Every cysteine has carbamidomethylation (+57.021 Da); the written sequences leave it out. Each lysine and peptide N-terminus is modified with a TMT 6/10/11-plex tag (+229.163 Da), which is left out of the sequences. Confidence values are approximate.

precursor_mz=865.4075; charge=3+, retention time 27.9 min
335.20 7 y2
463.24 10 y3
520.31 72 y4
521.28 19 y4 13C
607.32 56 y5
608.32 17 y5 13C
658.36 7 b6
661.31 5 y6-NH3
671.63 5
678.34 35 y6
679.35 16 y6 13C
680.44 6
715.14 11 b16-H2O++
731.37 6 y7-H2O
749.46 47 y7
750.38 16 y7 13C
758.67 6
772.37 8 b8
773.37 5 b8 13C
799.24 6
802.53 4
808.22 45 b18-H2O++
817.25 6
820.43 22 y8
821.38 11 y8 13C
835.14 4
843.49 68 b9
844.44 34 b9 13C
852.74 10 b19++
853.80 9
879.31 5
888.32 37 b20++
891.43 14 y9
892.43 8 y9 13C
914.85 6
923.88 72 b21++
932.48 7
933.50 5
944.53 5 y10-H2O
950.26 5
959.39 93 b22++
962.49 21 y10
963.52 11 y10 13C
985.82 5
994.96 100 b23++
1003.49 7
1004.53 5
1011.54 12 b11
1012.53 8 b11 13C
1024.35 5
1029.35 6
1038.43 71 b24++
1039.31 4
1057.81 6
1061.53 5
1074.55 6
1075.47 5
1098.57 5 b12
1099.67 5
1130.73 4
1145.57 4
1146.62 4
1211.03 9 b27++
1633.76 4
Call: ADGGGAGGAPASSSSSSVAAAAASGQCR
Estimated confidence: 99%
Elemental formula: C98[13C]4H169N34[15N]O42S; Theoretical neutral mass: 2593.1990 Da; Error: +0.7 ppm; Explained intensity: 87%; Backbone bonds with an ion: 15 of 27; From protein: Homeobox protein Hox-D13 (HOXD13, P35453); Location: 14-41; Organism: Homo sapiens; Precursor neutral mass: 2593.201 Da

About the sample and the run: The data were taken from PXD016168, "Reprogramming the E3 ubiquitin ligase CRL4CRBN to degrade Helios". The biological source of the sample is Homo sapiens. Conditions of this sample: run type: fraction series; strain: Jurkat; material: cells; health: T-cell acute lymphoblastic leukemia cell line; time: 4 hours; tmt channels: vehicle (DMSO) x3, ALV1 1 µM, ALV2 1 µM; fraction: 24. The proteins underwent trypsin digestion. MS/MS on Orbitrap Fusion Lumos, fragmentation by CID. Fragments were measured at unit resolution, so match them within 0.5 m/z.